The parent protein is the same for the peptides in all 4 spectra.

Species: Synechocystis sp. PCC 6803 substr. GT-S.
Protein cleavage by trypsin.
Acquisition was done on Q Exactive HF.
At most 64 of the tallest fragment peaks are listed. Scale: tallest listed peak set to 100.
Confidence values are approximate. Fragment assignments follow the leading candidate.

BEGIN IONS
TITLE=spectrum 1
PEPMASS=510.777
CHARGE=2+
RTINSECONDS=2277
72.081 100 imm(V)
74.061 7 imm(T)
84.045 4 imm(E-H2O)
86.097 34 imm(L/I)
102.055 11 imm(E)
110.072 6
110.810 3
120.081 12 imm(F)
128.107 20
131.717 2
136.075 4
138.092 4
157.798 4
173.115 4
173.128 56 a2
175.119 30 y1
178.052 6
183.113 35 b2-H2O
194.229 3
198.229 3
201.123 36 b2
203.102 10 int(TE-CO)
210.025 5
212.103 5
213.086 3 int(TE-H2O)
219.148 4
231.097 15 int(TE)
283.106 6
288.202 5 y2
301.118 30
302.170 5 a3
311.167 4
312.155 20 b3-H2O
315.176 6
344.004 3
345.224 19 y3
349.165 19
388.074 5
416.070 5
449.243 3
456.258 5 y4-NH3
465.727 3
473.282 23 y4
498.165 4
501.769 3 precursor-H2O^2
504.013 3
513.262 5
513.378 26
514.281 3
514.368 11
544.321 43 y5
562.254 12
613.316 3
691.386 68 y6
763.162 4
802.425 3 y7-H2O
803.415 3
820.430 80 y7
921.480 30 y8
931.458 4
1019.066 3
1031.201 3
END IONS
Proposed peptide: VTEFAQGLR
Reliability: near certain
Other possibilities: none found

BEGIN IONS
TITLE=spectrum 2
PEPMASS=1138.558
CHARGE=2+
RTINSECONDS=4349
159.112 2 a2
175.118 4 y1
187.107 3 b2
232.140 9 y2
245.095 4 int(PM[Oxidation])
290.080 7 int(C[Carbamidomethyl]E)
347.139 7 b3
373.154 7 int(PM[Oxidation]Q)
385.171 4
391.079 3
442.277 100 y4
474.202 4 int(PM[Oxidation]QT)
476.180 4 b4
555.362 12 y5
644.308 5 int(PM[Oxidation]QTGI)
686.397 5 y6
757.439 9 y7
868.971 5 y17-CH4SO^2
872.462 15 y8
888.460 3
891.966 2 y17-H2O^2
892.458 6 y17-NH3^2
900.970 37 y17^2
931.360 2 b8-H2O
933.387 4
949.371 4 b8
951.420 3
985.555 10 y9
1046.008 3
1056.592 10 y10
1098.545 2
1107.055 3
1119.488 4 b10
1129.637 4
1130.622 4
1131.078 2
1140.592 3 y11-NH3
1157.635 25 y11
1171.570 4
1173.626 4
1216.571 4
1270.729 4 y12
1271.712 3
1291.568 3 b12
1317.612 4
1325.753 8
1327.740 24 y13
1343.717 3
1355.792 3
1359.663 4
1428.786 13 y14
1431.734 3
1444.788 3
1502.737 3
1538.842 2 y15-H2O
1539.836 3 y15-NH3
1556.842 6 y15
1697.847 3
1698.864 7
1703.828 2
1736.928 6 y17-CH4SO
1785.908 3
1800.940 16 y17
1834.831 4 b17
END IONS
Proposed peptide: SVC[Carbamidomethyl]EPM[Oxidation]QTGITAIDAMIPIGR
Reliability: near certain
Other possibilities: none found

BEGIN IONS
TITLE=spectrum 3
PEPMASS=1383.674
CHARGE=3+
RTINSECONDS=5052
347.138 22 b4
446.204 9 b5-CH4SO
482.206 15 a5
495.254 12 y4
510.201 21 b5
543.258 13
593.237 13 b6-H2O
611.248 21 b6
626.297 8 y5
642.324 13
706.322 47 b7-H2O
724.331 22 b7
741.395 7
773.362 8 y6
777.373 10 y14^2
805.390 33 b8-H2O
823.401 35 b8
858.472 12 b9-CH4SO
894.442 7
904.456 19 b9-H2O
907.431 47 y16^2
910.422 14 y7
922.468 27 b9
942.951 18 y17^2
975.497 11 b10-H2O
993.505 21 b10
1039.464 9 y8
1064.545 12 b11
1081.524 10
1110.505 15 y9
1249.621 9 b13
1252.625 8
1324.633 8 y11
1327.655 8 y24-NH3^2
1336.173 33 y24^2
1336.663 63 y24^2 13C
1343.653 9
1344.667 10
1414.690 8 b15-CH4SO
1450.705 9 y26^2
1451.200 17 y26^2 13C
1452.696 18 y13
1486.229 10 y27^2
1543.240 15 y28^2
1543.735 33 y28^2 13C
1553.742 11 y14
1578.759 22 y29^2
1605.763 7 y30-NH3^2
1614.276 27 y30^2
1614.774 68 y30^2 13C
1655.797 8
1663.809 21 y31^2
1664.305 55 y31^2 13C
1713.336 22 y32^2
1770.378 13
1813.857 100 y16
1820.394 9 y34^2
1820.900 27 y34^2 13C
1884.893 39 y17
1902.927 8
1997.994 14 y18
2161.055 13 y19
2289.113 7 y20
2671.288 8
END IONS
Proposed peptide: GAM[Oxidation]AYTIVVAANANDPATLQYLAPYTGATLAEHFMYQGK
Reliability: near certain
Other possibilities: none found

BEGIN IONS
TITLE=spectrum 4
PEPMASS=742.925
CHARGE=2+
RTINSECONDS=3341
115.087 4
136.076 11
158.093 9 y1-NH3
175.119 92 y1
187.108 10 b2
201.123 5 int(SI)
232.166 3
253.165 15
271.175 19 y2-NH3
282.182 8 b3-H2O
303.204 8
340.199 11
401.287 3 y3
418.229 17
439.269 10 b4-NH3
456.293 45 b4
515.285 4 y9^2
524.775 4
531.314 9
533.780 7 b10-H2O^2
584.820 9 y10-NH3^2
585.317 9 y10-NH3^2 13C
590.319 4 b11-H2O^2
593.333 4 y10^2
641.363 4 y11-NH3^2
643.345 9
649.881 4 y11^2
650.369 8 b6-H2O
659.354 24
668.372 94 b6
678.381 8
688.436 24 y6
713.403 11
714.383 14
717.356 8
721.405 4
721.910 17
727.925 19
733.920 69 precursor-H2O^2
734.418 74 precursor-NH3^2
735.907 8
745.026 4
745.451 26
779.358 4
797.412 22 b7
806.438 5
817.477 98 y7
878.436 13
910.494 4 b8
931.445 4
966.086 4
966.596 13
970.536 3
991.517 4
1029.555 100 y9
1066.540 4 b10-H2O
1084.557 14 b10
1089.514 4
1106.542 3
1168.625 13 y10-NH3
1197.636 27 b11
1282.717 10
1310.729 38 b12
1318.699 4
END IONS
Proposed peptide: VSIRPDEISSIIR
Reliability: near certain
Other possibilities: none found

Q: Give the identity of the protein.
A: ATP synthase subunit alpha (atpA, P27179).

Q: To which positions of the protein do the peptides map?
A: VSIRPDEISSIIR (2-14), SVCEPMQTGITAIDAMIPIGR (142-162), GAMAYTIVVAANANDPATLQYLAPYTGATLAEHFMYQGK (217-255), VTEFAQGLR (454-462).

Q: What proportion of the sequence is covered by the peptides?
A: 82 of 503 amino acid residues (16%).